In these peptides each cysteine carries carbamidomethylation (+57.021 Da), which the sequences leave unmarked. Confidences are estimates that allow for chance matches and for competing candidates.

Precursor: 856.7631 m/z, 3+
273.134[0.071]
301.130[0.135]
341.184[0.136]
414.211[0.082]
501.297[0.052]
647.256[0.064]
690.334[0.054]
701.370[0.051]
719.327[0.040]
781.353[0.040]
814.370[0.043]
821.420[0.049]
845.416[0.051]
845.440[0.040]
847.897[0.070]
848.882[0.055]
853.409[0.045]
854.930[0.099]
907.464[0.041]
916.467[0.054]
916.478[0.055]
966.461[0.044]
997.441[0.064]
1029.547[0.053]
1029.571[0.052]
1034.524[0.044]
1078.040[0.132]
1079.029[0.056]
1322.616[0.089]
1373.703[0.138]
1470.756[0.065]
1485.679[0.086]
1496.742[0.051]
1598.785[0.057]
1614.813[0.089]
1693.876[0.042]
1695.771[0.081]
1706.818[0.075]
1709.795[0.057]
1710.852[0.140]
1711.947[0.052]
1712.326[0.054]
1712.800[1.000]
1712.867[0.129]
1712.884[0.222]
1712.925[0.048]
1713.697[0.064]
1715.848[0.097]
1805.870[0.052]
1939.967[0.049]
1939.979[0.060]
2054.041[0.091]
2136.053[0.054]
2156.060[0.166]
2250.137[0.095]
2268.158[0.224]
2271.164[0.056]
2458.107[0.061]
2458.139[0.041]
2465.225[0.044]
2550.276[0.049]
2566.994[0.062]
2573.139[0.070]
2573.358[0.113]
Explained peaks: 501.297 y4; 845.440 y7; 916.478 y8; 1029.547 y9; 1939.979 y18; 2054.041 y19; 1078.040 y20++; 2268.158 y21; 301.130 b2; 414.211 b3; 1693.876 y15-H2O; 2250.137 y21-H2O; 997.441 b10-H2O; 1706.818 b16-NH3; 273.134 a2
Rank 1: NWITNGGNASYYVVIAQTDPEKK
Est. probability: 90%
Mods: none | Precursor error: +0.7 ppm | Matched intensity: 22% | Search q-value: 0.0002

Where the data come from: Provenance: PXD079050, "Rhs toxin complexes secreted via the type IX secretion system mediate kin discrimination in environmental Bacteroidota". Derived from Chryseobacterium nematophagum. Recorded for this sample: material: culture supernatant (secreted proteins); time: overnight culture; extract: TCA precipitation. The proteins underwent trypsin digestion. These spectra were measured on timsTOF HT.